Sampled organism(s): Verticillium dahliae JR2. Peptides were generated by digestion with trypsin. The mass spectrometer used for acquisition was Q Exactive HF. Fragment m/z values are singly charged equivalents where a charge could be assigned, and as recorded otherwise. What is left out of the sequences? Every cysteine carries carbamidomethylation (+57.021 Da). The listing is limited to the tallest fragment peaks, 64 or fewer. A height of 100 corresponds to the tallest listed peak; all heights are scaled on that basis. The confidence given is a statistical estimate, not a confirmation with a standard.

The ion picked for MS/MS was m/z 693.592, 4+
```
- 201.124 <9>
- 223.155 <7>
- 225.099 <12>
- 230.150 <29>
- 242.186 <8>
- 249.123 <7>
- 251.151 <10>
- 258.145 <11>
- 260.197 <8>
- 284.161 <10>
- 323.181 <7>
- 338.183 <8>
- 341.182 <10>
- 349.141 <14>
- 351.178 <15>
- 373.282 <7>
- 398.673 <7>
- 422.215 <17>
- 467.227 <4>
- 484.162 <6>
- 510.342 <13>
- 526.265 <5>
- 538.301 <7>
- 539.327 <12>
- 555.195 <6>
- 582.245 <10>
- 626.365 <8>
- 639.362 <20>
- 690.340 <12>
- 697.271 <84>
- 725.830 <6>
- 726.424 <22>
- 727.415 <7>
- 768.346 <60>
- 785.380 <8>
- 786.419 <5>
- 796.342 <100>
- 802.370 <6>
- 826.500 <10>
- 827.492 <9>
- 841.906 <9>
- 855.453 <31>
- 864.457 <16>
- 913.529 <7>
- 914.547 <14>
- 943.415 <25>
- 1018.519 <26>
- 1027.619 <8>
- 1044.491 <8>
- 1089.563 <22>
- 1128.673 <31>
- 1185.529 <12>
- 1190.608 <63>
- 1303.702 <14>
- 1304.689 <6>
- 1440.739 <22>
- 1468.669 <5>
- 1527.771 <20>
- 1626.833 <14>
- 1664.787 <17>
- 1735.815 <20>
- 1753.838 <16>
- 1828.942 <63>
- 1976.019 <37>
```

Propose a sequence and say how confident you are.
AAAHACDVFTTVSHITAYESEHLLK
Reliability: high, 99%
Also possible: n/a

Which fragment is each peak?
201.12: internal-TV
223.16: internal-HI-28
225.10: internal-SH
242.19: y2-18
249.12: internal-FT
251.15: internal-HI
260.20: y2
323.18: a4
338.18: internal-SHI
349.14: b7^2
351.18: b4
373.28: y3
398.67: b8^2
422.22: b5
467.23: internal-SEHL
484.16: internal-HACD
510.34: y4
582.25: b6
697.27: b7
725.83: b14-18^2
726.42: y6
768.35: a8
796.34: b8
841.91: b16^2
855.45: y7
864.46: y15^2
943.42: b9
1018.52: y8
1089.56: y9
1190.61: y10
1303.70: y11
1440.74: y12
1468.67: b14
1527.77: y13
1626.83: y14
1664.79: b16-18
1735.82: b17-18
1753.84: b17
1828.94: y16
1976.02: y17